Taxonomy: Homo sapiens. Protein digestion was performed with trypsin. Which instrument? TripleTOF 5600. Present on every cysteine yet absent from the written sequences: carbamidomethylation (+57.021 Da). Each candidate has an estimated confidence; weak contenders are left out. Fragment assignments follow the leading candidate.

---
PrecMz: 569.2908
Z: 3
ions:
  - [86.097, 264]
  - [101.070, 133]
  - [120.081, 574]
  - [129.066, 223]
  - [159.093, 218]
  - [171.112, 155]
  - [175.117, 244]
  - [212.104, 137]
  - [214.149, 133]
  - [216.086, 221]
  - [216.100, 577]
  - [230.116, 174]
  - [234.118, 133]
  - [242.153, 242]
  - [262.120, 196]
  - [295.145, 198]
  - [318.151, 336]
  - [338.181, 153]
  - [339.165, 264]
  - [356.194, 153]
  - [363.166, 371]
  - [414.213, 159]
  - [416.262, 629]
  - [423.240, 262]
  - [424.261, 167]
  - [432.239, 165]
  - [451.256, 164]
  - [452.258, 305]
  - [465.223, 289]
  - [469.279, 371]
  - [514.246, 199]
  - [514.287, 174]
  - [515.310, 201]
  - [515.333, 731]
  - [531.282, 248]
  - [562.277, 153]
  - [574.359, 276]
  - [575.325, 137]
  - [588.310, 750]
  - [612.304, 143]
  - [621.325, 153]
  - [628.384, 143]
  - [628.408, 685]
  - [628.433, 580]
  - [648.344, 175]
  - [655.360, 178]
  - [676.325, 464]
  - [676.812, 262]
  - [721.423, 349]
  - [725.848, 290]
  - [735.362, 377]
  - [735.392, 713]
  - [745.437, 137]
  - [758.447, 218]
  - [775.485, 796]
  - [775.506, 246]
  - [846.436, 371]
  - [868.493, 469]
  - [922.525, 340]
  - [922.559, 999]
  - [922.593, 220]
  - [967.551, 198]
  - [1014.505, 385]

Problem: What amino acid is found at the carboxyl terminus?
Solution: Arginine, i.e. R.

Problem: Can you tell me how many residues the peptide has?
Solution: Its length is 15 residues.

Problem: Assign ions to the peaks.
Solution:
86.097 → immonium L/I
101.070 → a(1)+
120.081 → immonium F
159.093 → immonium W
175.117 → y(1)+
242.153 → b(2)+
338.181 → b(3)-H2O+
339.165 → b(3)-NH3+
356.194 → b(3)+
414.213 → internal NLW
416.262 → y(4)+
452.258 → b(4)-NH3+
469.279 → b(4)+
531.282 → y(5)+
588.310 → y(6)+
655.360 → b(5)+
735.392 → y(7)+

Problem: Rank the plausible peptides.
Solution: QLNLWSTQFGDAGLR (prob. 0.99)

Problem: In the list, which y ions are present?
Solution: y1, y4, y5, y6 and y7.

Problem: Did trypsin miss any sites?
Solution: Missed cleavages: none.

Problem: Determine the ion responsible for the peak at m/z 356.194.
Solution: m/z 356.194 is assigned as b(3)+, that is, the first 3 residues (QLN), charge 1+.

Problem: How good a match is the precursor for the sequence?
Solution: -4.6 ppm, based on a calculated m/z of 569.2934.